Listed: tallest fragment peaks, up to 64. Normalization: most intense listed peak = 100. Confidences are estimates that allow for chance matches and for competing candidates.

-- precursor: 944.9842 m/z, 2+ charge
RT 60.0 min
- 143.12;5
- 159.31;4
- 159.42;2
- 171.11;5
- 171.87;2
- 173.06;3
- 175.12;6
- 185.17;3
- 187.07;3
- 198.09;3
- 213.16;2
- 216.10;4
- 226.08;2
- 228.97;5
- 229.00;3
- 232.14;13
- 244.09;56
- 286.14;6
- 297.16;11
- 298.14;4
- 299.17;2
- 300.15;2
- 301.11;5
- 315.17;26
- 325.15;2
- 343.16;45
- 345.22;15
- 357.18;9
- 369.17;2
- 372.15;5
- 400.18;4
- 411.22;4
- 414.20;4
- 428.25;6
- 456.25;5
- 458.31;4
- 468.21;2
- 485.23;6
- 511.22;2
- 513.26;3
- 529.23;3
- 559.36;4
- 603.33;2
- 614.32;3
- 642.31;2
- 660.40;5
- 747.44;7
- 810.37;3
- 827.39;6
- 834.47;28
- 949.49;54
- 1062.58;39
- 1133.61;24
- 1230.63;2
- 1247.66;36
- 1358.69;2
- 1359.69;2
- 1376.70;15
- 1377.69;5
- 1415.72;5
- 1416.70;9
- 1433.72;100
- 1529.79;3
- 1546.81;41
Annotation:
internal AV-CO: 143.12
internal AV: 171.11
b2+: 173.06
y1+: 175.12
internal VI-CO: 185.17
internal DA: 187.07
internal VI: 213.16
a3+: 216.10
b3-H2O+: 226.08
y2+: 232.14
b3+: 244.09
internal DAV: 286.14
internal NAI: 299.17
internal IGE: 300.15
internal GEN: 301.11
a4+: 315.17
b4-H2O+: 325.15
b4+: 343.16
y3+: 345.22
internal IGEN: 414.20
a5+: 428.25
b5+: 456.25
y4+: 458.31
b6+: 513.26
y5+: 559.36
a7+: 614.32
b7+: 642.31
y6+: 660.40
y7+: 747.44
b9-NH3+: 810.37
b9+: 827.39
y8+: 834.47
y9+: 949.49
y10+: 1062.58
y11+: 1133.61
y12-NH3+: 1230.63
y12+: 1247.66
y13-H2O+: 1358.69
y13-H2O+ 13C: 1359.69
y13+: 1376.70
y14-H2O+: 1415.72
y14-NH3+: 1416.70
y14+: 1433.72
y15-NH3+: 1529.79
y15+: 1546.81
Top candidate: GDAVIGENAIDSSTTILGR
Match confidence: confident
Lower-ranked matches: none
PTMs: none
Mass error: +0.0 ppm
Explained intensity: 89%
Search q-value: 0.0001
Neutral mass: 1887.954 Da
Residues whose order the peaks leave open: G1-D2

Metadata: Conditions of this sample: organism: Metallosphaera javensis; material: whole cells; treatment: none (host monoculture). Digestion of the proteins employed trypsin. The peptide ions were fragmented by HCD; the mass spectrometer was Orbitrap Exploris 480.